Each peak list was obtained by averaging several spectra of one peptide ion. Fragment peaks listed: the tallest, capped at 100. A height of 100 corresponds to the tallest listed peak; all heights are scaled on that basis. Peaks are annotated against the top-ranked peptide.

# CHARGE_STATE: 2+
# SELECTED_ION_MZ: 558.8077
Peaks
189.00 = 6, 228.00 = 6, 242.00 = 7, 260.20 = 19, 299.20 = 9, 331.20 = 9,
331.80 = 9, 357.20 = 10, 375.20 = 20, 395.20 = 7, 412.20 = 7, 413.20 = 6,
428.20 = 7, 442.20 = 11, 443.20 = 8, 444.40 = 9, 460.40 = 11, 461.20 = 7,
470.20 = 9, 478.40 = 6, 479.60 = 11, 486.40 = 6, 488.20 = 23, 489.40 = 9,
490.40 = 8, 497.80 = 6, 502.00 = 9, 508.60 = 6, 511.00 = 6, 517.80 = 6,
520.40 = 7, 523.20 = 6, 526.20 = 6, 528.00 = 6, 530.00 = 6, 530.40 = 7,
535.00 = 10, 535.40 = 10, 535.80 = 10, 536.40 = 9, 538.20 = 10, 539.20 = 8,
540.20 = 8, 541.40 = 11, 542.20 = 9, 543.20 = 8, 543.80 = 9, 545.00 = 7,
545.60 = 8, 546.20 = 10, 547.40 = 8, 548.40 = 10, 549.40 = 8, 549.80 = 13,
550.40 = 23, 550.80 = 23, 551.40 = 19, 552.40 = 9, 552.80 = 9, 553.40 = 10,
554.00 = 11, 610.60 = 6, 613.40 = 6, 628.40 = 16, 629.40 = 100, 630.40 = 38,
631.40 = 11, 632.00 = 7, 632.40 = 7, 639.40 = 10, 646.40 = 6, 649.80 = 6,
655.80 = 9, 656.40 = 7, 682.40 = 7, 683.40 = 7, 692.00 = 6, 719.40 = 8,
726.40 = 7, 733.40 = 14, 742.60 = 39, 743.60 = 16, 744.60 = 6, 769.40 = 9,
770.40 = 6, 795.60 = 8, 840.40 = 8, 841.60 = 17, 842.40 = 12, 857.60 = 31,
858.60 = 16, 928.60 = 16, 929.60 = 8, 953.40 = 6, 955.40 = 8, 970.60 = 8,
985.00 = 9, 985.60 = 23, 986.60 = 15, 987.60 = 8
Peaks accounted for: 331.20 [y3 +ALK], 444.40 [y4 +L], 629.40 [y6 +AN], 742.60 [y7 +I], 857.60 [y8 +D], 928.60 [y9 +A], 985.60 [y10 +G], 375.20 [b4], 488.20 [b5 +I], 970.60 [b10], 357.20 [b4-H2O], 470.20 [b5-H2O], 656.40 [b7-NH3], 769.40 [b8-NH3], 840.40 [b9-NH3], 260.20 [b3 or y2], 549.80 [precursor-H2O^2+], 489.40 [b5 M+1], 630.40 [y6 M+1], 743.60 [y7 M+1], 770.40 [b8-NH3 M+1], 858.60 [y8 M+1], 929.60 [y9 M+1], 986.60 [y10 M+1]
Candidate sequences:
- MGADIANLALK: confident
Chemical formula: C48H85N13O15S
Explained intensity: 41%
Bond coverage: 8 of 10

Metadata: organism=Danio rerio. Acquired with CID fragmentation. The fragment scans are low resolution (about ±0.5 m/z).